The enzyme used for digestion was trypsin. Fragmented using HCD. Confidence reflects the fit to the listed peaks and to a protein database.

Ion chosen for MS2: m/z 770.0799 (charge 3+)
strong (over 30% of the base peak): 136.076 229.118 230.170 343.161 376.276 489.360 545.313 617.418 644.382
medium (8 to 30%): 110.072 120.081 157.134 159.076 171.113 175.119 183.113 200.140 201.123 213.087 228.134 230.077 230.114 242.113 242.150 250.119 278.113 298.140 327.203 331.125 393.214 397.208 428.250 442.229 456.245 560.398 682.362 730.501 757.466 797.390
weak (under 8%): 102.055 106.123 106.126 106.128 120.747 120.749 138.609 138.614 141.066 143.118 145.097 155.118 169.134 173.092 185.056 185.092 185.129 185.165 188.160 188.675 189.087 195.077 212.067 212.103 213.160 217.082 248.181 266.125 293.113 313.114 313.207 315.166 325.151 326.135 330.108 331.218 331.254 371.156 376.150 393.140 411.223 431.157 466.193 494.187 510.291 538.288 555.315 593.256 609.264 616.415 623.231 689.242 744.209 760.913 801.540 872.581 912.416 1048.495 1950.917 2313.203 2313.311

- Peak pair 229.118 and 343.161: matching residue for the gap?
  Spacing 114.043 -> asparagine (N), residue mass 114.043.

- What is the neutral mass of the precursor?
  Mass (neutral) 2307.218 Da, computed as (m/z − 1.00728) × 3.

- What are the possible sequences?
    LDNIVTDNYETASAAIGALK[TMT6plex]: secure

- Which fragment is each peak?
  {"y1": 376.276, "y2": 489.360, "y3": 560.398, "y4": 617.418, "y5": 730.501, "y6": 801.540, "y7": 872.581, "b2": 229.118, "b3": 343.161, "b4": 456.245, "b5": 555.315, "b9": 1048.495, "y13-NH3++": 760.913, "b3-H2O": 325.151, "b3-NH3": 326.135, "b5-NH3": 538.288, "a2": 201.123, "a3": 315.166, "a4": 428.250, "int AS-H2O": 141.066, "int IG-CO": 143.118, "int TA-CO": 145.097, "int AI-CO": 157.134, "int AS": 159.076, "int IG": 171.113, "int TA": 173.092, "int AI": 185.129, "int IV-CO": 185.165, "int TD-CO": 189.087, "int NI-CO": 200.140, "int ASA-H2O": 212.103, "int IV": 213.160, "int TD": 217.082, "int NI": 228.134, "int DN": 230.077, "int ASA": 230.114, "int AIG": 242.150, "int NY-CO": 250.119, "int NY": 278.113, "int YE": 293.113, "int TDN-H2O": 313.114, "int NIV": 327.203, "int TDN": 331.125, "int DNY": 393.140, "int DNIV": 442.229, "int TDNY": 494.187, "imm(E)": 102.055, "imm(Y)": 136.076, "whole tag": 230.170}

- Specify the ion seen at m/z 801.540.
  The peak at m/z 801.540 belongs to y6, i.e. the last 6 residues (AIGALK), charge 1+.

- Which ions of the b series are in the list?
  b2, b3, b4, b5 and b9.

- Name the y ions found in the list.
  y1, y2, y3, y4, y5, y6 and y7.